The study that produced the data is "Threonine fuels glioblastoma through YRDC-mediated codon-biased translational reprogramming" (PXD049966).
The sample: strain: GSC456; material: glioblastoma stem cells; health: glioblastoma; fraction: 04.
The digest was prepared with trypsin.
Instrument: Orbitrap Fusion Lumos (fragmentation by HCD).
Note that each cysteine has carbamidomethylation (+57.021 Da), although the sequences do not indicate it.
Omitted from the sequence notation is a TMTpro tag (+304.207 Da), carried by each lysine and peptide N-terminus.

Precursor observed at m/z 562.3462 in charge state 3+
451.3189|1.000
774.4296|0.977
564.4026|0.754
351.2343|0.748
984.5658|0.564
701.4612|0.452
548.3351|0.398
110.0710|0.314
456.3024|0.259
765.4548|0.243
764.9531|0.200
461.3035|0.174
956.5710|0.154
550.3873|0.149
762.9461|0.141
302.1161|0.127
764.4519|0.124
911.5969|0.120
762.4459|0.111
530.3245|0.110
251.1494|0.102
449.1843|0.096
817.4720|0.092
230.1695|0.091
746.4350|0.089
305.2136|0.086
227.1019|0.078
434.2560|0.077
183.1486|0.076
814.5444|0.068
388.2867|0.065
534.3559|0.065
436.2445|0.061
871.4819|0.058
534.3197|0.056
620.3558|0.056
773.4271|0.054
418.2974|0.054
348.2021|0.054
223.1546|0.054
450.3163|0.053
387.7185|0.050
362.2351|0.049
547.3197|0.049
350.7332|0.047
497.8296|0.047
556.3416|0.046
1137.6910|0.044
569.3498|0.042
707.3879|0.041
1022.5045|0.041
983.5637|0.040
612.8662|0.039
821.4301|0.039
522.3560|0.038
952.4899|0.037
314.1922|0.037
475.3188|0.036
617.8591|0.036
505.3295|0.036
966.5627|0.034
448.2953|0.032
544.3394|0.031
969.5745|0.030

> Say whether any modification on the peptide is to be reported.
No, there is none to report.

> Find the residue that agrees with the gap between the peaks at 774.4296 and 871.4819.
Gap of 97.0523 observed, consistent with residue mass 97.0528 for proline (P).

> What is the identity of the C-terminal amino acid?
Lysine (K).

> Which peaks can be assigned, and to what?
451.32: y1; 564.40: y2; 701.46: y3; 351.23: y3(2+); 814.54: y4; 911.60: y5; 456.30: y5(2+); 1137.69: y7; 569.35: y7(2+); 612.87: y8(2+); 362.24: b1; 461.30: b2; 548.34: b3; 774.43: b5; 871.48: b6; 984.57: b7; 617.86: b9(2+); 530.32: b3-H2O; 966.56: b7-H2O; 746.44: a5; 956.57: a7; 556.34: parent-H2O(3+); 223.15: IH-CO internal; 227.10: PE internal; 251.15: IH internal; 348.20: PIH internal; 110.07: imm. H; 305.21: whole tag

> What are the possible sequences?
GVSPEPIHLK [99%]

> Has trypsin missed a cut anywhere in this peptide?
No.

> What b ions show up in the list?
b1, b2, b3, b5, b6, b7 and b9.

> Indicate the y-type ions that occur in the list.
y1, y2, y3, y4, y5, y7 and y8.

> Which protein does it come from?
Dynamin-1-like protein (DNM1L, O00429), residues 124 to 133.